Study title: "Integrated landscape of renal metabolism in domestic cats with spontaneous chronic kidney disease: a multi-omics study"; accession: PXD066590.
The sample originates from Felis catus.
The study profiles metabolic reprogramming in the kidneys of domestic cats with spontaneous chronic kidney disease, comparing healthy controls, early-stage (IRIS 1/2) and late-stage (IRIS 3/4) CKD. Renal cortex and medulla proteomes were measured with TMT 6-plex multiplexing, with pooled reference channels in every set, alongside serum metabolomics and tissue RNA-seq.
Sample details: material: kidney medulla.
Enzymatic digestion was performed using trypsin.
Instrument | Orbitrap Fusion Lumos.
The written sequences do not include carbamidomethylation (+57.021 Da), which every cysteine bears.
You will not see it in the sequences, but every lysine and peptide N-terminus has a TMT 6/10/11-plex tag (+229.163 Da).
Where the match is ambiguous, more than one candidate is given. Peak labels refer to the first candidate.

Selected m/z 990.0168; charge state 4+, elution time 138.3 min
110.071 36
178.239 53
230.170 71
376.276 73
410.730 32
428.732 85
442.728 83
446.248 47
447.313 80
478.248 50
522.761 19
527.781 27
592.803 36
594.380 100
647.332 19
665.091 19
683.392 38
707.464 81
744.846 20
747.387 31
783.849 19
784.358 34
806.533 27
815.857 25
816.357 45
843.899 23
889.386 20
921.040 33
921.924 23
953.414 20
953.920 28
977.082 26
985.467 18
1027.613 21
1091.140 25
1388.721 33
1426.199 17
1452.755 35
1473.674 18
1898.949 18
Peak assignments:
y1 +K: 376.276
y2 +A: 447.313
y3 +F: 594.380
y4 +L: 707.464
y5 +V: 806.533
y13²⁺: 977.082
b4: 747.387
b5²⁺ +H: 442.728
b6²⁺ +A: 478.248
b7²⁺ +V: 527.781
b12²⁺: 815.857
b13²⁺ +F: 889.386
b14²⁺ +Q: 953.414
b4-CH4SO: 683.392
imm H: 110.071
cleaved tag: 230.170
b12²⁺ 13C: 816.357
b14²⁺ 13C: 953.920
Ranked matches:
- QLM[Oxidation]EHAVEGDCDFQVLKQDGQFTVLFAK, 0.90
Calculated mass: 3956.0421 Da | Error: -1.0 ppm | Intensity explained: 57% | Bond coverage: 13 of 27 | Source protein: Alpha-2-HS-glycoprotein (AHSG, A0ABI7YYG7) | Protein's organism: Felis catus | Stretches of unproven order: Q1-E4, E8-D12, L16-T23